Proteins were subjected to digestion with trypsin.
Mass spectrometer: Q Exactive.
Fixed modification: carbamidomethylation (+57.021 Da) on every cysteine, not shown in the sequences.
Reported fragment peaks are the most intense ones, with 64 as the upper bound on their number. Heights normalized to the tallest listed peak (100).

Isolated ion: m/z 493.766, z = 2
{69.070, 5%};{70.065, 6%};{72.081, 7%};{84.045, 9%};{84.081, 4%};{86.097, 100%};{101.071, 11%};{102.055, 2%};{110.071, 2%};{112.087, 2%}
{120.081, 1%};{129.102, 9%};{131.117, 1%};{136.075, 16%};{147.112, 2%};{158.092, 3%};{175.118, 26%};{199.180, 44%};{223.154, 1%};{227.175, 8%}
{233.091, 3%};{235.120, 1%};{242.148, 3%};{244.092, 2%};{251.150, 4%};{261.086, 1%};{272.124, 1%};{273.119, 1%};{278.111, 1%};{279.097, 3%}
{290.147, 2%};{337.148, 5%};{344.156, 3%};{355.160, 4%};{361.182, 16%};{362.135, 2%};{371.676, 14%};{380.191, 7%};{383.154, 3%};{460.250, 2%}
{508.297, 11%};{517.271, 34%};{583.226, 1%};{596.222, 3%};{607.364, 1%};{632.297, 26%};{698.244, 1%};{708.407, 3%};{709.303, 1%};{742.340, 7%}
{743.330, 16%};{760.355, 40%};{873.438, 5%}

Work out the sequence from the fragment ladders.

The neutral mass calculated from the precursor m/z 493.766 and charge 2+ is 985.517 Da.

Beginning at water plus a proton (19.018), read the y ions from the C-terminus:
y1 175.118: +156.100 = R
y2 290.147: +115.029 = D
y3 361.182: +71.035 = A
y4 460.250: +99.068 = V
y5 517.271: +57.021 = G
y6 632.297: +115.026 = D
y7 760.355: +128.058 = Q
y8 873.438: +113.083 = L/I
From the end of the y ladder to the whole peptide (MH+): 113.09 = L/I

The matching peptide is IIQDGVADR; 985.519 Da is its calculated mass. The masses do not tell L from I, so that choice is not read from the ladders.

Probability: 99%
Fragment assignments: 72.081 -> imm(V), 84.045 -> imm(Q-NH3), 86.097 -> imm(L/I), 101.071 -> imm(Q), 112.087 -> imm(R-NH3), 158.092 -> y1-NH3, 175.118 -> y1, 199.180 -> a2, 227.175 -> b2, 242.148 -> int(IQ), 244.092 -> int(QD), 272.124 -> int(DGV), 273.119 -> y2-NH3, 290.147 -> y2, 344.156 -> y3-NH3, 361.182 -> y3, 371.676 -> y7-H2O^2, 460.250 -> y4, 517.271 -> y5, 632.297 -> y6, 742.340 -> y7-H2O, 743.330 -> y7-NH3, 760.355 -> y7, 873.438 -> y8